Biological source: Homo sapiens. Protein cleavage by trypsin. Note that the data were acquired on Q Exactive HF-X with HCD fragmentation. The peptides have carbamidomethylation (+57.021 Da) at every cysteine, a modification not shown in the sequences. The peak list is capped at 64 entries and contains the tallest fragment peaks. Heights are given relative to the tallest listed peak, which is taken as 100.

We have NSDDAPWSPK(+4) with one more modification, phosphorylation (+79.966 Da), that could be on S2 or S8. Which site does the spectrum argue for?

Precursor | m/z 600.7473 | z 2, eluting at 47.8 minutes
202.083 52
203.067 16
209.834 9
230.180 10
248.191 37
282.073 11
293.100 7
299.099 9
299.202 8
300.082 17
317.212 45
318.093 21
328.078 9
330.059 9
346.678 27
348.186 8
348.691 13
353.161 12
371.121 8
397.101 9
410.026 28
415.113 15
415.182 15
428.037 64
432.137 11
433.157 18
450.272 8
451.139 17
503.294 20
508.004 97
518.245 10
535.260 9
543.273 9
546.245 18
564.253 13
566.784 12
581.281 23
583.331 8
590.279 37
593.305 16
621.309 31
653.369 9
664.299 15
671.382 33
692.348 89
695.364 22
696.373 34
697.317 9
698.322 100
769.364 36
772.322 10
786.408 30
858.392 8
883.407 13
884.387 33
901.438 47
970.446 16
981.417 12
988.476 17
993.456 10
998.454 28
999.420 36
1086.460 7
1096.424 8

Evidence: b2 at 202.083, y5 at 698.322 and y8 at 999.420. Fits S8. Does not fit S2. The modified site is S8, giving NSDDAPWS(ph)PK(+4).

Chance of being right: 0.99
Fragment assignments:
ion	m/z
b2	202.08
y2-18	230.18
y2	248.19
b3-18	299.10
b3-17	300.08
y3-98	317.21
internal SDD	318.09
b4-17	415.11
b4	432.14
internal PWS(ph)	451.14
y4-98	503.29
y6-98	671.38
y5	698.32
y6	769.36
y7-98	786.41
y7	884.39
y8-98	901.44
y9-98	988.48
y8	999.42